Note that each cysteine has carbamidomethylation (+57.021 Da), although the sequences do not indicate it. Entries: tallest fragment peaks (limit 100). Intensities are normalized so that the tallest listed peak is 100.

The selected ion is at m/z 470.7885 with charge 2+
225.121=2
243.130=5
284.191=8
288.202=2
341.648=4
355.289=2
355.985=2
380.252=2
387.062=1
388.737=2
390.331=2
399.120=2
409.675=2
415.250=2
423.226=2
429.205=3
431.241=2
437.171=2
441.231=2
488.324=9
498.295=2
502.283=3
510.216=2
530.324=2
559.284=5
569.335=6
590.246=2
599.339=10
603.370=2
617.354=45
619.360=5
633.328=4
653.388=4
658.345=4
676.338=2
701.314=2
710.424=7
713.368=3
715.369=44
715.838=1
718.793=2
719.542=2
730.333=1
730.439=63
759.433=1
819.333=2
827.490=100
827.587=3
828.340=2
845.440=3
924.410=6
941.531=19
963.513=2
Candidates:
- LPLETVLR (confidence 90%)
Calculated mass: 939.5753 Da | Error: -13.7 ppm | Bonds covered: 5 of 7 | Observed mass: 939.562 Da | Residues the ladder does not order: T5-V6, L7-R8
Identified fragments: y2 288.202 | y4 488.324 | y5 617.354 | y6 730.439 | y7 827.490 | b6 653.388 | y5-H2O 599.339 | internal LE-H2O 225.121 | internal LE 243.130 | internal PLET 441.231

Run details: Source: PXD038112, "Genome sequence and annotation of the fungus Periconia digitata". Sample: Periconia digitata. Experimental condition: strain: Y3 (CNCM I-4278); material: mycelium. Proteins were proteolysed with trypsin. MS used: timsTOF Pro.